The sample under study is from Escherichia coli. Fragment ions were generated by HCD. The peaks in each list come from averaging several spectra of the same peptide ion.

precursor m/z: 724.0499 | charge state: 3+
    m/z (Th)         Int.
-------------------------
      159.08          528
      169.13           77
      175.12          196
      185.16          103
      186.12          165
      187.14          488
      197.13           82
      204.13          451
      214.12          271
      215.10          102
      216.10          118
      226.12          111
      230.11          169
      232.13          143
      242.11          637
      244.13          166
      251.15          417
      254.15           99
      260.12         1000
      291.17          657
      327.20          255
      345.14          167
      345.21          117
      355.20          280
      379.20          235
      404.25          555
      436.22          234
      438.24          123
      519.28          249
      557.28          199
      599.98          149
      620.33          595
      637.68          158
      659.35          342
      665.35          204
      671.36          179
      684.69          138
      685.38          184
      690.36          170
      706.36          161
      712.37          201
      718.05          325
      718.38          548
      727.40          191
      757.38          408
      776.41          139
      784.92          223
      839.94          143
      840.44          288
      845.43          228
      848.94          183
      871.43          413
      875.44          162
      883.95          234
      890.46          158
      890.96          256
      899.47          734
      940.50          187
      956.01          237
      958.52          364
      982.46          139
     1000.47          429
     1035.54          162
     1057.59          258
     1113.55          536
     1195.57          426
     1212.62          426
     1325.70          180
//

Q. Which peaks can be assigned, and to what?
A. 204.13 (y2 +GK), 291.17 (y3 +S), 404.25 (y4 +I), 519.28 (y5 +D), 620.33 (y6 +T), 757.38 (y7 +H), 379.20 (y7(2+)), 871.43 (y8 +N), 436.22 (y8(2+)), 1000.47 (y9 +E), 1113.55 (y10 +L), 557.28 (y10(2+)), 1212.62 (y11 +V), 1325.70 (y12 +I), 727.40 (y13(2+) +K), 784.92 (y14(2+) +D), 848.94 (y15(2+) +Q), 899.47 (y16(2+) +T), 956.01 (y17(2+) +L), 637.68 (y17(3+)), 671.36 (y18(3+) +T), 690.36 (y19(3+) +G), 159.08 (b2 +TG), 260.12 (b3 +T), 845.43 (b8), 958.52 (b9 +I), 1057.59 (b10 +V), 883.95 (b16(2+)), 940.50 (b17(2+) +I), 186.12 (y2-18), 982.46 (y9-18), 776.41 (y14-17(2+)), 839.94 (y15-18(2+)), 840.44 (y15-17(2+)), 890.46 (y16-18(2+)), 890.96 (y16-17(2+)), 242.11 (b3-18), 355.20 (b4-18), 875.44 (b16-17(2+)), 232.13 (a3), 718.05 (p-18(3+)), 718.38 (p-17(3+)), 230.11 (int. TQ), 244.13 (int. DK), 345.14 (int. TQD)

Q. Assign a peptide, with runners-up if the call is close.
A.
- TGTLTQDKIVLENHTDISGK, 99%